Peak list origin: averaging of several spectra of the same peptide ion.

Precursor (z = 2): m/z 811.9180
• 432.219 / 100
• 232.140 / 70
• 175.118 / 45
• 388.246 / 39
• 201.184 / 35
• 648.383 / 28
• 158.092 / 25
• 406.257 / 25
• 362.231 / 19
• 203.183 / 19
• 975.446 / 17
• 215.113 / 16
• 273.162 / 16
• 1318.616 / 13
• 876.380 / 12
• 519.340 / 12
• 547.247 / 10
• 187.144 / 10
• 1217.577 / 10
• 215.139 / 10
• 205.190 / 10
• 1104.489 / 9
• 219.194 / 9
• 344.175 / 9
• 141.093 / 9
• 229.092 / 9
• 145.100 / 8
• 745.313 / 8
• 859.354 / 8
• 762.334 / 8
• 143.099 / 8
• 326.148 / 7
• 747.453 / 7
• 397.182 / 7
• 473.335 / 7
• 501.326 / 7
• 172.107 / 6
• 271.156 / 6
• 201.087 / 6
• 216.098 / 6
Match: [+304.2054]-TIEVNNTDAEGR (confidence 99%)
Mods: an iTRAQ 8-plex tag on the N-terminus; Formula: C59[13C]7H111N20[15N]O26; Monoisotopic mass: 1621.8214 Da; Matched intensity: 64%; Bond coverage: 9 of 11; Stretches of unproven order: N6-T7, A9-E10
Fragment ions: 175.118 -> y1 +R, 232.140 -> y2 +G, 432.219 -> y4 +AE, 547.247 -> y5 +D, 762.334 -> y7 +NT, 876.380 -> y8 +N, 975.446 -> y9 +V, 1104.489 -> y10 +E, 1217.577 -> y11 +I, 406.257 -> b1 +[+304.2054]-T, 519.340 -> b2 +I, 648.383 -> b3 +E, 747.453 -> b4 +V, 158.092 -> y1-NH3, 215.113 -> y2-NH3, 745.313 -> y7-NH3, 859.354 -> y8-NH3, 501.326 -> b2-H2O, 201.087 -> int(AE), 216.098 -> int(NT), 229.092 -> int(NN)

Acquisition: Sample organism: Arabidopsis thaliana. Fragmentation type: HCD.